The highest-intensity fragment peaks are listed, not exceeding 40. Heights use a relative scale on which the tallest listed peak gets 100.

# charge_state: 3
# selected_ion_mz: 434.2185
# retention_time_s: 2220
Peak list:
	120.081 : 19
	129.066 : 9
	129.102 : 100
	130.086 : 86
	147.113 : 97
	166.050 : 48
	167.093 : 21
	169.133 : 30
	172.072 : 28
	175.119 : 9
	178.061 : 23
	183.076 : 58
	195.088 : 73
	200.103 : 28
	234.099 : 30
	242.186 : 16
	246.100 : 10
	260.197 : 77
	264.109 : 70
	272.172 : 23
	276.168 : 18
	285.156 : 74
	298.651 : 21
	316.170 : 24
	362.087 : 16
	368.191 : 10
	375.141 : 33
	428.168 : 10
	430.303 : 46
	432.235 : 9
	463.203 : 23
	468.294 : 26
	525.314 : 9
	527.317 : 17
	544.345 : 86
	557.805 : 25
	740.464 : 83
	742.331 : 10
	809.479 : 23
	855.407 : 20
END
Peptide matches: {"AQGHS(ph)PVNGLLK": 0.99}
PTMs: phosphorylation on S5 | Theoretical neutral mass: 1299.6337 Da | Mass error: +0.0 ppm | Bonds covered: 6 of 11 | Organism: Mus musculus | Measured neutral mass: 1299.634 Da
Matched peaks: 129.10 [y1-H2O+] | 130.09 [y1-NH3+] | 147.11 [y1+] | 167.09 [int(GH-CO)] | 172.07 [int(NG)] | 183.08 [b2-NH3+] | 195.09 [int(GH)] | 200.10 [b2+] | 242.19 [y2-H2O+] | 260.20 [y2+] | 285.16 [int(NGL)] | 362.09 [int(GHS(ph))] | 368.19 [int(PVNG)] | 430.30 [y4+] | 463.20 [b5-H3PO4+] | 527.32 [y5-NH3+] | 544.35 [y5+] | 740.46 [y7+]

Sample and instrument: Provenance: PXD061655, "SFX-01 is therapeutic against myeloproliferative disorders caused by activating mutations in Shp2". The sample originates from Mus musculus. Protease for the digest: trypsin. Run on Q Exactive.